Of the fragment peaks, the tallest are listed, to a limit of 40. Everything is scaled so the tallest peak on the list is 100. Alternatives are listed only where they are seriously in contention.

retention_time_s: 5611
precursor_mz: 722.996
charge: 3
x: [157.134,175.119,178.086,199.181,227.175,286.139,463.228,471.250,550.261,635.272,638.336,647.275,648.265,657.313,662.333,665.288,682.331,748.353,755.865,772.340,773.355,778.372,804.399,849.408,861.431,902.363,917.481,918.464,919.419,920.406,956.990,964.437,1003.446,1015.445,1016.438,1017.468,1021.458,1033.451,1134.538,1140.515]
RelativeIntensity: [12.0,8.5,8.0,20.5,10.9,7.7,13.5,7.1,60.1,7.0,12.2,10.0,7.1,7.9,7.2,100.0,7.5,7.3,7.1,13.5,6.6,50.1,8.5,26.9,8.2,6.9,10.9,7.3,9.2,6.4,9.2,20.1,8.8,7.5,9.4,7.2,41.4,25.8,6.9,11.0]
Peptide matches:
* LLEDGEDFNLGDALDSSNSR 99%
Share of listed intensity explained: 73%; Cleavages seen: 13 of 19; Source protein: Keratin 18 (KRT18, A0A5G2RBD3); Organism: Sus scrofa; Precursor neutral mass: 2165.966 Da; Order not fixed by the main ion series: E3-D4, G5-E6, F8-N9, S17-S19
Labelled peaks: 175.119 = y1, 199.181 = a2, 227.175 = b2, 286.139 = int. LGD, 463.228 = y4, 471.250 = b4, 550.261 = y5, 647.275 = y6-H2O, 648.265 = y6-NH3, 657.313 = b6, 665.288 = y6, 772.340 = b7, 778.372 = y7, 849.408 = y8, 964.437 = y9, 1003.446 = y10-H2O, 1015.445 = b9-H2O, 1021.458 = y10, 1033.451 = b9, 1134.538 = y11

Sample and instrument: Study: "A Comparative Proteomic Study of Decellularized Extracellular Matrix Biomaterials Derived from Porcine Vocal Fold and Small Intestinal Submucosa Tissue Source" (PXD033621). Species of origin: Sus scrofa. Conditions of this sample: material: vocal fold; treatment: decellularized. Peptides were produced with trypsin as the protease. Which instrument? Orbitrap Fusion.